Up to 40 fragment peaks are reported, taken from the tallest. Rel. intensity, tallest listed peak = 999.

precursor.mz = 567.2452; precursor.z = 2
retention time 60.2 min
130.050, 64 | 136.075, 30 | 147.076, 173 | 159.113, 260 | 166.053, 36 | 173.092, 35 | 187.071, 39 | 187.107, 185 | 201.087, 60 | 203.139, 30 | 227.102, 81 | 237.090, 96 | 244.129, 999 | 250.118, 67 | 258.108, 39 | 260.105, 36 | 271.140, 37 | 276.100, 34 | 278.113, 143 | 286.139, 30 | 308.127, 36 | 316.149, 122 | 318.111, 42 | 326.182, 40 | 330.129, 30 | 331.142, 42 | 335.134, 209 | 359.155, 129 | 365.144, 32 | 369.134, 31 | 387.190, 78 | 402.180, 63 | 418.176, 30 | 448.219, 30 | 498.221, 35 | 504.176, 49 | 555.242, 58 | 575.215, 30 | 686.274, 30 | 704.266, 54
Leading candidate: SVEAEGMADPQ
Est. probability: 99%
Next best: n/a
Theoretical neutral mass: 1132.4707 Da
Precursor error: +4.6 ppm
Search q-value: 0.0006
Order not fixed by the main ion series: S1-V2, E5-A8
Assigned peaks:
m/z 130.05: y(1)-NH3+
m/z 147.08: y(1)+
m/z 159.11: a(2)+
m/z 173.09: int EA-CO
m/z 187.07: int EG
m/z 187.11: b(2)+
m/z 201.09: int EA
m/z 227.10: y(2)-NH3+
m/z 244.13: y(2)+
m/z 258.11: int AEG
m/z 260.11: int GMA
m/z 316.15: b(3)+
m/z 318.11: int EGM
m/z 330.13: int EAE
m/z 359.16: y(3)+
m/z 387.19: b(4)+
m/z 498.22: b(5)-H2O+
m/z 555.24: b(6)-H2O+
m/z 686.27: b(7)-H2O+

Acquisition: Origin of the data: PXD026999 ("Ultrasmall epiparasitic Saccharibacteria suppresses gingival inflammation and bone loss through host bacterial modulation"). Derived from Schaalia odontolytica. Enzymatic digestion was performed using trypsin. Instrument = Orbitrap Fusion.